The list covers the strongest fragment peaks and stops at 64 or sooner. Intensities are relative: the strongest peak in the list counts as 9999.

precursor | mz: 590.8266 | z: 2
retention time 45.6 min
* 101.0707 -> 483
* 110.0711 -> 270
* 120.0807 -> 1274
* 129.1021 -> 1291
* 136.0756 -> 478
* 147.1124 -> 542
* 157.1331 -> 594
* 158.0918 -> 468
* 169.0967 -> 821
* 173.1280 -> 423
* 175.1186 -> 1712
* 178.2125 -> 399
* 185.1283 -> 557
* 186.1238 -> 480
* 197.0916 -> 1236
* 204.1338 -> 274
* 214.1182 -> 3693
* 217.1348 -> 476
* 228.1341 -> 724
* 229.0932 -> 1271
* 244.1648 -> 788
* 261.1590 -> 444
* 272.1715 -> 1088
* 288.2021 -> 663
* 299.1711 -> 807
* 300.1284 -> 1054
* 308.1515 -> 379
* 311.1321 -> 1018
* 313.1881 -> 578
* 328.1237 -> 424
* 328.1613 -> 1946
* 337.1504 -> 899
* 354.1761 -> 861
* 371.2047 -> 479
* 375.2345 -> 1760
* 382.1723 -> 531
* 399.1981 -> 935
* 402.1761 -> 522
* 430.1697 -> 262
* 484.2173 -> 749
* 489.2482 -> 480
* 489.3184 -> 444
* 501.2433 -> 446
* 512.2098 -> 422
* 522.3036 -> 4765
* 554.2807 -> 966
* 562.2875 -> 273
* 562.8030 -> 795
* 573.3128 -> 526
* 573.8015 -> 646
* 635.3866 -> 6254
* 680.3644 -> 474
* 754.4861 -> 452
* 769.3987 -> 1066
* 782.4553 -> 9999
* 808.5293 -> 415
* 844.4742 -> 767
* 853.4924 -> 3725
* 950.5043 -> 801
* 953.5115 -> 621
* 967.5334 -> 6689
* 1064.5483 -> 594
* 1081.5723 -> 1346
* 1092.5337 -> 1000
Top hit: VNNAFLFSIR (confidence 0.99)
Modifications: none | Molecular formula: C55H85N15O14 | Precursor mass error: -1.2 ppm | Matched intensity: 68% | Bond coverage: 9 of 9 | Precursor neutral mass: 1179.639 Da | Stretches of unproven order: none
Ions assigned:
175.1186: y1
288.2021: y2
375.2345: y3
522.3036: y4
635.3866: y5
782.4553: y6
853.4924: y7
967.5334: y8
1081.5723: y9
214.1182: b2
328.1613: b3
399.1981: b4
158.0918: y1-NH3
950.5043: y8-NH3
1064.5483: y9-NH3
197.0916: b2-NH3
311.1321: b3-NH3
382.1723: b4-NH3
186.1238: a2
371.2047: a4
229.0932: internal-NN
261.1590: internal-FL
300.1284: internal-NNA
120.0807: imm F

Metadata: Experimental condition: run type: standard; material: synthetic tryptic peptide pool. Acquisition details: instrument Orbitrap Fusion ETD, fragmentation HCD. Origin: chemical peptide synthesis.